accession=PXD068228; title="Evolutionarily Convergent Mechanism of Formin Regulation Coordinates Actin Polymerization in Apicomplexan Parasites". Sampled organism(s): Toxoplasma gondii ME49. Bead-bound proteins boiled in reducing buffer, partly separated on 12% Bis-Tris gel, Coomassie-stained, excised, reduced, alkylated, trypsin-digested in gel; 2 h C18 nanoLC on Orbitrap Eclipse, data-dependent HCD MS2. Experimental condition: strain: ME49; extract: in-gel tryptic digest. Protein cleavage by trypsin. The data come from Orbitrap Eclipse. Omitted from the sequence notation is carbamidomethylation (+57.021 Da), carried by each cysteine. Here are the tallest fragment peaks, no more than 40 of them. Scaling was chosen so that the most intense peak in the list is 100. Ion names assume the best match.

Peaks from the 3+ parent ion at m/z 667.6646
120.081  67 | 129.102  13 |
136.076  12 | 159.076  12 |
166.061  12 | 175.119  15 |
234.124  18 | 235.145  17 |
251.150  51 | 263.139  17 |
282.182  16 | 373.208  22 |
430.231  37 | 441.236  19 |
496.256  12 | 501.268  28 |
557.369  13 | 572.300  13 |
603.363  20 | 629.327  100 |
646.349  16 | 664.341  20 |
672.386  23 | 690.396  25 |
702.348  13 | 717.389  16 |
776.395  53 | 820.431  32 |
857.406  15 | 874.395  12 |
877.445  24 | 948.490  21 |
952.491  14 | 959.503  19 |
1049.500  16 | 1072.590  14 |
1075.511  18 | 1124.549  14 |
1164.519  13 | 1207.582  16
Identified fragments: 373.208 [y3] | 430.231 [y4] | 501.268 [y5] | 572.300 [y6] | 629.327 [y7] | 776.395 [y8] | 877.445 [y9] | 1049.500 [y11] | 1164.519 [y12] | 251.150 [b2] | 603.363 [b6] | 690.396 [b7] | 952.491 [b9] | 1124.549 [b11] | 129.102 [y1-H2O] | 672.386 [b7-H2O] | 496.256 [b10-H2O 2+] | 1207.582 [b12-H2O] | 159.076 [int(AS)] | 282.182 [int(PLA)] | 120.081 [immonium F]
Best match: LHPLAASFDGDTFGAAGPEK
Est. probability: 0.99
Competing matches: none found
Mods: none | Molecular formula: C90H133N23O29 | Monoisotopic mass: 1999.9640 Da | Mass error: +4.0 ppm | Intensity explained: 65% | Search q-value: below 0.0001 | Source protein: Tyrosine kinase-like (TKL) protein (TGME49_301270, A0A125YK18) | Protein's organism: Toxoplasma gondii | Precursor neutral mass: 1999.972 Da